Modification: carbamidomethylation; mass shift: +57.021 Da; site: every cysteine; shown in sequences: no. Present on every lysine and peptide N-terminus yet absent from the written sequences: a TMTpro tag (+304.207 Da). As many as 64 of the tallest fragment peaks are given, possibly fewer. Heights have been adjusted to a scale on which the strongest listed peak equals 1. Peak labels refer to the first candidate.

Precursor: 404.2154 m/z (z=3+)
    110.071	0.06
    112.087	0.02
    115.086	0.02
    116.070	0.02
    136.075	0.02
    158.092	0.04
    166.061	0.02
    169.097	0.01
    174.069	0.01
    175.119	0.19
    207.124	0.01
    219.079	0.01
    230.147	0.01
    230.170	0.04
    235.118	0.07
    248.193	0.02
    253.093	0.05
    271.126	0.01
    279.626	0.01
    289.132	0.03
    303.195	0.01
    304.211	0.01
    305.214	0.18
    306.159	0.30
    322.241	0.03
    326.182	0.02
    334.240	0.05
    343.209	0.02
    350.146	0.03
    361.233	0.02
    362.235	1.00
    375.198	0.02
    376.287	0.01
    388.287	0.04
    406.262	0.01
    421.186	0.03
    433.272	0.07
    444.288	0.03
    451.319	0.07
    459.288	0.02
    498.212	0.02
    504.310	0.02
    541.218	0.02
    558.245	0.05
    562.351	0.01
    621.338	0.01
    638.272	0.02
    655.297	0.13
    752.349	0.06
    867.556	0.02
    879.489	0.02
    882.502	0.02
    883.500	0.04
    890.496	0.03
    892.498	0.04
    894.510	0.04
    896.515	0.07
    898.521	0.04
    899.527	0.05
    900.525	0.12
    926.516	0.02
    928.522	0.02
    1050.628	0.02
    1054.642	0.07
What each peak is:
| m/z | ion |
|---|---|
| 175.119 | y_1 |
| 306.159 | y_2 |
| 421.186 | y_3 |
| 558.245 | y_4 |
| 279.626 | y_4^2 |
| 655.297 | y_5 |
| 752.349 | y_6 |
| 362.235 | b_1 |
| 459.288 | b_2 |
| 158.092 | y_1-17 |
| 289.132 | y_2-17 |
| 541.218 | y_4-17 |
| 638.272 | y_5-17 |
| 334.240 | a_1 |
| 207.124 | PH-28 internal |
| 235.118 | PH internal |
| 253.093 | HD internal |
| 350.146 | PHD internal |
| 110.071 | H immonium |
| 112.087 | R-17 immonium |
| 305.214 | tag ion |
Hits:
1. GPPPHDMR | 0.99
PTMs: only the fixed ones | Formula: C46[13C]7H84N14[15N]2O14S | Calculated mass: 1209.6249 Da | Protein: Cleavage stimulation factor subunit 2 (Cstf2, Q8BIQ5) | Species: Mus musculus | Precursor neutral mass: 1209.624 Da

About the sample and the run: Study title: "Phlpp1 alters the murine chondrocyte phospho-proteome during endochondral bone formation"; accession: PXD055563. The specimen is from Mus musculus. The sample: material: chondrocytes; extract: total protein (unenriched); fraction: 06. Digestion: trypsin. The instrument used was Orbitrap Fusion Lumos.